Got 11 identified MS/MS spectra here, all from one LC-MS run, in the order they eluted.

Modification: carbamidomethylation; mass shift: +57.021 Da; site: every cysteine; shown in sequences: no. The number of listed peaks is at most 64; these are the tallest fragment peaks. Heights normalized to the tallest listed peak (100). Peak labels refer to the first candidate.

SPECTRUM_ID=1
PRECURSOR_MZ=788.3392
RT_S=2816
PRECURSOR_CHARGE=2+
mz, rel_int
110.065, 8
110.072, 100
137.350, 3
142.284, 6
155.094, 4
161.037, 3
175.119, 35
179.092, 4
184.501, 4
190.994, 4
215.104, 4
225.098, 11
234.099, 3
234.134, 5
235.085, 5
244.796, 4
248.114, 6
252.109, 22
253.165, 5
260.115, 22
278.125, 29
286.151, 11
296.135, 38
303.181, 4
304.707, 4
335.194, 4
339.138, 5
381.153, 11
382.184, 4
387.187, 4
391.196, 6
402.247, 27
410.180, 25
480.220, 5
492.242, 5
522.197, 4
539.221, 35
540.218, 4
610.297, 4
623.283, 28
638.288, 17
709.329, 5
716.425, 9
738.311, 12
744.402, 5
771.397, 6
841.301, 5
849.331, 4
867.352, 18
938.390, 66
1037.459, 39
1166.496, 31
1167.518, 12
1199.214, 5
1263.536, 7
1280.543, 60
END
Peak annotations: 175.119 y1 | 391.196 y3 | 492.242 y4 | 623.283 y5 | 738.311 y6 | 867.352 y7 | 938.390 y8 | 1037.459 y9 | 1166.496 y10 | 1280.543 y11 | 296.135 b3 | 410.180 b4 | 539.221 b5 | 638.288 b6 | 709.329 b7 | 286.151 y2-H2O | 278.125 b3-H2O | 522.197 b5-NH3 | 382.184 a4 | 610.297 a6 | 225.098 internal SH | 252.109 internal HN | 381.153 internal HNE | 480.220 internal HNEV | 110.072 imm. H
Best hit: ASHNEVAEDMTSER
Chance of being right: 0.99
Theoretical neutral mass: 1574.6631 Da; Backbone bonds with an ion: 10 of 13

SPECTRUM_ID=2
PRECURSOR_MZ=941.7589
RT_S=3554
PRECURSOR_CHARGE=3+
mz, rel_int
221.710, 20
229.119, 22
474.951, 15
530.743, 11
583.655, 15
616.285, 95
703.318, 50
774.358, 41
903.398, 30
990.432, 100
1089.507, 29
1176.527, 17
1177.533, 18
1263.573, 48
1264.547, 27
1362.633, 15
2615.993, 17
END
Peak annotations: 616.285 y5 | 703.318 y6 | 774.358 y7 | 903.398 y8 | 990.432 y9 | 1089.507 y10 | 1176.527 y11 | 1263.573 y12 | 1362.633 y13 | 229.119 b2 | 1177.533 y11 isotope
Best hit: LDAASHEDREHAEVSSVSEASPPCSR
Chance of being right: 0.90
Theoretical neutral mass: 2822.2526 Da; Backbone bonds with an ion: 10 of 25

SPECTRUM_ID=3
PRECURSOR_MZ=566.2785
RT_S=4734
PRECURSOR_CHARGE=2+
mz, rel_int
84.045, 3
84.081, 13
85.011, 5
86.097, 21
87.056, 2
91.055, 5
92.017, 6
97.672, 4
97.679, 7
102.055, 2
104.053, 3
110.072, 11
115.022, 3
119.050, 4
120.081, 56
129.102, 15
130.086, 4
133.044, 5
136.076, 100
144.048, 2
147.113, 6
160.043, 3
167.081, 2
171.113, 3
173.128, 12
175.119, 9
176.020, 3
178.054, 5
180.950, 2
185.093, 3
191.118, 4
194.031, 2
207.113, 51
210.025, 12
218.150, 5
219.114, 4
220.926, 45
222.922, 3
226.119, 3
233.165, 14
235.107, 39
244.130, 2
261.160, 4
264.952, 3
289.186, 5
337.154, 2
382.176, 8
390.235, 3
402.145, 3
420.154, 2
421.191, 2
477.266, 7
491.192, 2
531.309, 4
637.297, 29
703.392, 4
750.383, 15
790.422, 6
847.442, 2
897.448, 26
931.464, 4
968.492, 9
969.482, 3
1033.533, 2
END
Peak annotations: 147.113 y1 | 218.150 y2 | 289.186 y3 | 390.235 y4 | 477.266 y5 | 637.297 y6 | 750.383 y7 | 897.448 y8 | 968.492 y9 | 235.107 b2 | 382.176 b3 | 129.102 y1-H2O | 130.086 y1-NH3 | 207.113 a2 | 191.118 internal AF-CO | 219.114 internal AF | 226.119 internal TAA-H2O | 233.165 internal FL-CO | 244.130 internal TAA | 261.160 internal FL | 420.154 internal CSTA | 421.191 internal FLC | 84.081 imm. K-NH3 | 86.097 imm. L/I | 120.081 imm. F | 133.044 imm. C(cam) | 136.076 imm. Y
Best hit: YAFLCSTAAK
Chance of being right: 0.99
Theoretical neutral mass: 1130.5430 Da; Backbone bonds with an ion: 9 of 9

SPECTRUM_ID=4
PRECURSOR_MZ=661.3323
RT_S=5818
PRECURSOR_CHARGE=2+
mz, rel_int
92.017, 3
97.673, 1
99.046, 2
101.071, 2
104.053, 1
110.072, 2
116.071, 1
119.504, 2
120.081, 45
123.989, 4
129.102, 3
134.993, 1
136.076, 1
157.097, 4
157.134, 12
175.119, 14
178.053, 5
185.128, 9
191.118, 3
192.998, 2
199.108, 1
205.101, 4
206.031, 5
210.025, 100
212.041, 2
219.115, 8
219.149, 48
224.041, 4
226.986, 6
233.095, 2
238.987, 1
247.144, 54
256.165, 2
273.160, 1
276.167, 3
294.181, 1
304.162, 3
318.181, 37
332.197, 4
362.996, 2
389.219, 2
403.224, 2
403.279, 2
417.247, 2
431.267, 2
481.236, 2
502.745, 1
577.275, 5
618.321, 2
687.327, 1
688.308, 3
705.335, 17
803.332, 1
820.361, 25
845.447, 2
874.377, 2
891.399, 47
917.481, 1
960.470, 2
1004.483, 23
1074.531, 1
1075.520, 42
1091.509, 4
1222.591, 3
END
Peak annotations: 175.119 y1 | 304.162 y2 | 417.247 y3 | 577.275 y4 | 705.335 y5 | 820.361 y6 | 891.399 y7 | 1004.483 y8 | 502.745 y8++ | 1075.520 y9 | 1222.591 y10 | 247.144 b2 | 318.181 b3 | 431.267 b4 | 687.327 y5-H2O | 688.308 y5-NH3 | 803.332 y6-NH3 | 874.377 y7-NH3 | 219.149 a2 | 157.134 internal AL-CO | 185.128 internal AL | 256.165 internal ALA | 332.197 internal FAL | 101.071 imm. Q | 120.081 imm. F
Best hit: VFALADQCLER
Chance of being right: 0.99
Theoretical neutral mass: 1320.6496 Da; Backbone bonds with an ion: 10 of 10
Probably mixed in: TMMDNLNLDTR, 2+, precursor 662.31. Ions: 233.095 b2 | 276.167 y2 | 618.321 y5 | 845.447 y7 | 960.470 y8 | 1091.509 y9

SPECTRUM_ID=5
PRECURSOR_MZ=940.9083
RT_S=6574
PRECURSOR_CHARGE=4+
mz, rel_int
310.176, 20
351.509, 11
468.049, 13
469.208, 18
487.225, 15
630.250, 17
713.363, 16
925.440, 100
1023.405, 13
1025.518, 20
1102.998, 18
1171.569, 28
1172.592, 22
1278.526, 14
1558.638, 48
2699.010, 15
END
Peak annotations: 310.176 y2 | 713.363 y5 | 925.440 y7 | 1171.569 y9 | 630.250 b5 | 1023.405 b8 | 1558.638 b12
Best hit: YVDHDTYEEKYDPHWECNAHFVPDQQFYK
Chance of being right: 0.90
Theoretical neutral mass: 3759.6001 Da; Backbone bonds with an ion: 7 of 28

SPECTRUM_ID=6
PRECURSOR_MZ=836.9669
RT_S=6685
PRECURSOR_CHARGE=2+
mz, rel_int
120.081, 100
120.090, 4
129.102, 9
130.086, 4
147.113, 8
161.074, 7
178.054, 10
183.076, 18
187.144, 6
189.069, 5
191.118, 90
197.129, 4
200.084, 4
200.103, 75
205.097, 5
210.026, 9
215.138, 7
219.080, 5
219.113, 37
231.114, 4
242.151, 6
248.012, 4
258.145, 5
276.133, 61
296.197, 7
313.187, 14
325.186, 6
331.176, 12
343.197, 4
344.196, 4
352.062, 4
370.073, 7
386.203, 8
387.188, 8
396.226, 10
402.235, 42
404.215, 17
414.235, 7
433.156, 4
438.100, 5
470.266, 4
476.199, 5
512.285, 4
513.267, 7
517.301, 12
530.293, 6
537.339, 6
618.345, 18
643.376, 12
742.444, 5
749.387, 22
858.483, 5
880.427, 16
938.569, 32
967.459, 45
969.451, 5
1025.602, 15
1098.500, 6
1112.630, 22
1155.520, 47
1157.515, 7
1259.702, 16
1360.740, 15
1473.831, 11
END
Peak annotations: 147.113 y1 | 402.235 y4 | 530.293 y5 | 643.376 y6 | 742.444 y7 | 938.569 y9 | 1025.602 y10 | 1112.630 y11 | 1259.702 y12 | 1360.740 y13 | 1473.831 y14 | 200.103 b2 | 313.187 b3 | 414.235 b4 | 129.102 y1-H2O | 130.086 y1-NH3 | 512.285 y5-H2O | 513.267 y5-NH3 | 183.076 b2-NH3 | 396.226 b4-H2O | 187.144 internal LT-CO | 197.129 internal PV | 215.138 internal LT | 242.151 internal QL | 296.197 internal PVV | 325.186 internal QLT-H2O | 343.197 internal QLT | 537.339 internal PVVLQ | 120.081 imm. F
Best hit: AQLTFSSPVVLQPSAK
Chance of being right: 0.99
Theoretical neutral mass: 1671.9196 Da; Backbone bonds with an ion: 11 of 15

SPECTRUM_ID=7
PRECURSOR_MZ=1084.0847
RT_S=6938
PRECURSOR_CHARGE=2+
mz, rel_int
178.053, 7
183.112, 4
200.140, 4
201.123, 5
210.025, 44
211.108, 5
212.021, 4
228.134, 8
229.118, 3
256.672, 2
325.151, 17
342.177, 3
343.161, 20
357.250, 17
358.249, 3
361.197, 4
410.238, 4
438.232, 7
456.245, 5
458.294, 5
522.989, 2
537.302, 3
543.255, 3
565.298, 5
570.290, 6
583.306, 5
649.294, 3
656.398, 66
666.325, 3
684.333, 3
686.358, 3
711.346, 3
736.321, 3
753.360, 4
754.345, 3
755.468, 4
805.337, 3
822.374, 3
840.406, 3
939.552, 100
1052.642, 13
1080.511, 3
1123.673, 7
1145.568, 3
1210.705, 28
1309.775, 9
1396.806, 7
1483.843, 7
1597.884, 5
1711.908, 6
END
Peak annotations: 357.250 y3 | 458.294 y4 | 656.398 y6 | 755.468 y7 | 939.552 y9 | 1052.642 y10 | 1123.673 y11 | 1210.705 y12 | 1309.775 y13 | 1396.806 y14 | 1483.843 y15 | 1597.884 y16 | 1711.908 y17 | 229.118 b2 | 343.161 b3 | 456.245 b4 | 570.290 b5 | 684.333 b6 | 211.108 b2-H2O | 325.151 b3-H2O | 438.232 b4-H2O | 666.325 b6-H2O | 753.360 b7-H2O | 754.345 b7-NH3 | 201.123 a2 | 200.140 internal NL-CO | 228.134 internal NL | 342.177 internal NLN | 583.306 internal PSVPTT
Best hit: EVNLNNSSVSAIPSVPTTPLK
Chance of being right: 0.99
Theoretical neutral mass: 2166.1532 Da; Backbone bonds with an ion: 15 of 20

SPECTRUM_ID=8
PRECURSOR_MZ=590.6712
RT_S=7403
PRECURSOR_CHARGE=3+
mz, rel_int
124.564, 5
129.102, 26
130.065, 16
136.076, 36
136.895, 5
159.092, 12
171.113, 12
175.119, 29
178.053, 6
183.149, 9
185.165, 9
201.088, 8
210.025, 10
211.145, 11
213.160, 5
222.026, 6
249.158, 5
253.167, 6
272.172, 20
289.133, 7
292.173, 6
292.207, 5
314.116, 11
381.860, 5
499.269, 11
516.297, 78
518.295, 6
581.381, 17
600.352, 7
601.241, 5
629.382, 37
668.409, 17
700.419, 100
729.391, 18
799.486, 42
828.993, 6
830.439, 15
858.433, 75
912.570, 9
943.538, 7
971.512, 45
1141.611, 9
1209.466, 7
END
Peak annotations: 175.119 y1 | 516.297 y4 | 629.382 y5 | 700.419 y6 | 799.486 y7 | 912.570 y8 | 600.352 b6 | 729.391 b7 | 858.433 b8 | 971.512 b9 | 1141.611 b11 | 289.133 y2-NH3 | 499.269 y4-NH3 | 253.167 b2-NH3 | 830.439 a8 | 171.113 internal VA | 183.149 internal LP-CO | 185.165 internal LV-CO | 201.088 internal AE | 211.145 internal LP | 213.160 internal LV
Best hit: LRSATAEELVALPLMR
Chance of being right: 0.99
Theoretical neutral mass: 1768.9869 Da; Backbone bonds with an ion: 8 of 15

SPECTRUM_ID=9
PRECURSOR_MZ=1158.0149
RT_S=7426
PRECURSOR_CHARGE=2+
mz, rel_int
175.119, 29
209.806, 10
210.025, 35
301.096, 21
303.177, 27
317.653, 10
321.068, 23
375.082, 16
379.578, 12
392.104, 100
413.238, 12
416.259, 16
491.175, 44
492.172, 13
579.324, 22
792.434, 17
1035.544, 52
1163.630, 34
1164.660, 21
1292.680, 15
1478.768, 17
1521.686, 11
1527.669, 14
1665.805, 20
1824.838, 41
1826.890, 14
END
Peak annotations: 175.119 y1 | 303.177 y2 | 416.259 y3 | 579.324 y4 | 792.434 y6 | 1035.544 y8 | 1163.630 y9 | 1292.680 y10 | 1478.768 y11 | 1824.838 y14 | 321.068 b2 | 392.104 b3 | 491.175 b4
Best hit: CCAVCGEWEKGWNVYLQR
Chance of being right: 0.99
Theoretical neutral mass: 2314.0082 Da; Backbone bonds with an ion: 12 of 17

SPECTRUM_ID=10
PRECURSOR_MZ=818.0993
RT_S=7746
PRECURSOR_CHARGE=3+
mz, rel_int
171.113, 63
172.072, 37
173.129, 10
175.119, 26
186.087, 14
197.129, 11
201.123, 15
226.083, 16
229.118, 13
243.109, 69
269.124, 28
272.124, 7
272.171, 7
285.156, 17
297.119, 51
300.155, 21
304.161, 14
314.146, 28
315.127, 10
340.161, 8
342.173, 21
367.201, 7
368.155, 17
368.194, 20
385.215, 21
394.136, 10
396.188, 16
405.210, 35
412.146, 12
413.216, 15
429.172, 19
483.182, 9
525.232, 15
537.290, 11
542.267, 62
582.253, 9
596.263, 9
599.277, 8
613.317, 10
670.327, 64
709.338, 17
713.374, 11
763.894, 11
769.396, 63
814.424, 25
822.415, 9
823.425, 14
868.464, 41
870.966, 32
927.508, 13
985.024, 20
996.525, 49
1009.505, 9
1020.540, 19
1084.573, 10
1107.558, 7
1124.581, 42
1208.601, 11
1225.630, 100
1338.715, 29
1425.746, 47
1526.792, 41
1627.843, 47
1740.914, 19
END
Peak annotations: 175.119 y1 | 304.161 y2 | 405.210 y3 | 542.267 y4 | 670.327 y5 | 769.396 y6 | 868.464 y7 | 996.525 y8 | 1124.581 y9 | 1225.630 y10 | 613.317 y10++ | 1338.715 y11 | 1425.746 y12 | 713.374 y12++ | 1526.792 y13 | 763.894 y13++ | 1627.843 y14 | 814.424 y14++ | 1740.914 y15 | 870.966 y15++ | 927.508 y16++ | 985.024 y17++ | 1020.540 y18++ | 1084.573 y20++ | 171.113 b2 | 285.156 b3 | 342.173 b4 | 413.216 b5 | 599.277 b7 | 1107.558 y9-NH3 | 1208.601 y10-NH3 | 396.188 b5-NH3 | 582.253 b7-NH3 | 172.072 internal NG | 173.129 internal SI-CO | 186.087 internal AN | 201.123 internal SI | 229.118 internal DI | 243.109 internal ANG | 300.155 internal ADI | 314.146 internal ANGA | 368.155 internal HTE
Best hit: VANGAADILTTSITQQVVQHTER
Chance of being right: 0.99
Theoretical neutral mass: 2451.2718 Da; Backbone bonds with an ion: 21 of 22

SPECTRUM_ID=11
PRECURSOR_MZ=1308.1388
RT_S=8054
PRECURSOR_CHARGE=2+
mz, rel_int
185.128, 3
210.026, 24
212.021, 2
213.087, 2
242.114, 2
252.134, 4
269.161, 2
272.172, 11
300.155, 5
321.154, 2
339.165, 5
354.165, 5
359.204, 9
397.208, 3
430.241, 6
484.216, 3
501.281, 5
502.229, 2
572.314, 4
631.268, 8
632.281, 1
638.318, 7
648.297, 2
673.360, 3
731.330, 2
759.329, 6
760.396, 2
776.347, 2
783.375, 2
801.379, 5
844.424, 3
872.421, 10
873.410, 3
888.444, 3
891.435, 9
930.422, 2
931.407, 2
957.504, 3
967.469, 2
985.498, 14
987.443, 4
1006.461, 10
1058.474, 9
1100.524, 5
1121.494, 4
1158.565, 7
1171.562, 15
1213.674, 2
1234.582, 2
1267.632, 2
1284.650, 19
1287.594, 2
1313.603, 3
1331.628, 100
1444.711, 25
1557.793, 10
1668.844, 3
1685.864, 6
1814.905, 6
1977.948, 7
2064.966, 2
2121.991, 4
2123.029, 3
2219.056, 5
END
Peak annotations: 272.172 y2 | 359.204 y3 | 430.241 y4 | 501.281 y5 | 572.314 y6 | 673.360 y7 | 760.396 y8 | 891.435 y9 | 1006.461 y10 | 1121.494 y11 | 1234.582 y12 | 1331.628 y13 | 1444.711 y14 | 1557.793 y15 | 1685.864 y16 | 1814.905 y17 | 1977.948 y18 | 2064.966 y19 | 2121.991 y20 | 2219.056 y21 | 1158.565 y22++ | 185.128 b2 | 300.155 b3 | 397.208 b4 | 638.318 b7 | 801.379 b8 | 930.422 b9 | 1058.474 b10 | 1171.562 b11 | 1284.650 b12 | 1313.603 y13-H2O | 1668.844 y16-NH3 | 783.375 b8-H2O | 1267.632 b12-NH3 | 213.087 internal DP | 242.114 internal PGS | 252.134 internal PPG | 339.165 internal PPGS | 502.229 internal PPGSY | 631.268 internal PPGSYE
Best hit: ALDPPGSYEQLLPLDDMSTAAASPR
Chance of being right: 0.99
Theoretical neutral mass: 2614.2585 Da; Backbone bonds with an ion: 22 of 24

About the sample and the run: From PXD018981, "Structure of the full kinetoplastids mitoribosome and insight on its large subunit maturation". The study's record names Leishmania tarentolae and Trypanosoma cruzi cruzi. The proteins had been digested by trypsin. Fragmentation by HCD; spectra measured on Q Exactive.